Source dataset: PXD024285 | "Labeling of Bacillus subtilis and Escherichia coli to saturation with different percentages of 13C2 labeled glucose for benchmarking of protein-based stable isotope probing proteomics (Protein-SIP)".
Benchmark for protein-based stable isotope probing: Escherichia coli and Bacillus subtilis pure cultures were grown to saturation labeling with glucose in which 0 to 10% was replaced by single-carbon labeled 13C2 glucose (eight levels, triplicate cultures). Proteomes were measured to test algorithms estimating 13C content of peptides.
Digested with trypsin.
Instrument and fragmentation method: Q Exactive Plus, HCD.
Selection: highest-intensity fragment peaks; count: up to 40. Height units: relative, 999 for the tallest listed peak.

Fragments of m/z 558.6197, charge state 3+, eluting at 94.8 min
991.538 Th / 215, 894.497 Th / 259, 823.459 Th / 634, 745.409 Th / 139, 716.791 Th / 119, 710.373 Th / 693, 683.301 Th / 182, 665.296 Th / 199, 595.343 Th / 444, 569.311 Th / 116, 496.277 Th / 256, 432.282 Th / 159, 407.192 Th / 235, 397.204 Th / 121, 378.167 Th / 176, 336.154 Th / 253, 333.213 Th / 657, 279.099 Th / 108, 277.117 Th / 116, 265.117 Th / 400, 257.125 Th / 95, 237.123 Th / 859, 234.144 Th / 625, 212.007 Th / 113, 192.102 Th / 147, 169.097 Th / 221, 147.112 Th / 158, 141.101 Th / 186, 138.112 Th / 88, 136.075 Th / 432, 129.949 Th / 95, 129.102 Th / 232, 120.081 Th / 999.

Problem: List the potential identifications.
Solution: TYAAFEPALDYVVSK [secure]

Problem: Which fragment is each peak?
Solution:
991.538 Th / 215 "y9+", 894.497 Th / 259 "y8+", 823.459 Th / 634 "y7+", 745.409 Th / 139 "?", 716.791 Th / 119 "?", 710.373 Th / 693 "y6+", 683.301 Th / 182 "b6+", 665.296 Th / 199 "b6-H2O+", 595.343 Th / 444 "y5+", 569.311 Th / 116 "?", 496.277 Th / 256 "y9++", 432.282 Th / 159 "y4+", 407.192 Th / 235 "b4+", 397.204 Th / 121 "int(PALD)", 378.167 Th / 176 "int(DYV)", 336.154 Th / 253 "b3+", 333.213 Th / 657 "y3+", 279.099 Th / 108 "int(DY)", 277.117 Th / 116 "int(FE)", 265.117 Th / 400 "b2+", 257.125 Th / 95 "?", 237.123 Th / 859 "a2+", 234.144 Th / 625 "y2+", 212.007 Th / 113 "?", 192.102 Th / 147 "?", 169.097 Th / 221 "int(PA)", 147.112 Th / 158 "y1+", 141.101 Th / 186 "int(PA-CO)", 138.112 Th / 88 "?", 136.075 Th / 432 "imm. Y", 129.949 Th / 95 "?", 129.102 Th / 232 "y1-H2O+", 120.081 Th / 999 "imm. F".

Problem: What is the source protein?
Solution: Carbamoyl phosphate synthase pyrimidine-specific large chain (pyrAB, P25994, Bacillus subtilis), residues 342 to 356.

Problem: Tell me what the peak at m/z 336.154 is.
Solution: At m/z 336.154: b3+, corresponding to the first 3 residues (TYA), charge 1+.

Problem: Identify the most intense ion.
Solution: What appears at m/z 120.081 is imm. F, namely the immonium ion of phenylalanine.